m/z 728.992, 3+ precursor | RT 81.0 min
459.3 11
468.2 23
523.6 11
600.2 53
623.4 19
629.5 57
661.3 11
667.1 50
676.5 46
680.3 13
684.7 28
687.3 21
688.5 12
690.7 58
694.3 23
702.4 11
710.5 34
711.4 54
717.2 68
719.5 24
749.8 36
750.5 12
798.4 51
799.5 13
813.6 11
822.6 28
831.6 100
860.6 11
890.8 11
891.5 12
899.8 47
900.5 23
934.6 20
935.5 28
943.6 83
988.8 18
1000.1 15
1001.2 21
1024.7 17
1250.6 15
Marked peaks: 711.4 is y5, 798.4 is y6 +S, 935.5 is y7 +H, 468.2 is y7(2+), 676.5 is y12(2+), 749.8 is y13(2+) +F, 831.6 is y14(2+) +Y, 899.8 is y15(2+) +H, 600.2 is y15(3+), 943.6 is y16(2+) +S, 629.5 is y16(3+), 1000.1 is y17(2+) +L, 667.1 is y17(3+), 690.7 is y18(3+) +A, 687.3 is b6, 891.5 is b8 +FG, 1250.6 is b12, 1001.2 is b18(2+), 822.6 is y14-18(2+), 934.6 is y16-18(2+), 694.3 is b13(2+) or y5-17, 688.5 is b6 13C, 799.5 is y6 13C
Sequence: DALSHYFGSSGQHSSYFER[+10.0083] [very high, 99%]
Mods: a heavy SILAC label on R19 | Monoisotopic mass: 2183.9536 Da | Matched intensity: 72% | Backbone bonds with an ion: 12 of 18 | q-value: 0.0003 | From protein: Signal transduction protein TRAP (traP, Q7A2Q4) | Location: 142-160 | Protein's organism: Staphylococcus aureus | Precursor neutral mass: 2183.954 Da | Residues the ladder does not order: S9-Q12, S15-E18

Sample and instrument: The biological material was derived from Staphylococcus aureus subsp. aureus str. Newman. Digestion was done with trypsin. These are CID spectra. Low-resolution MS/MS; allow 0.5 m/z on fragment masses.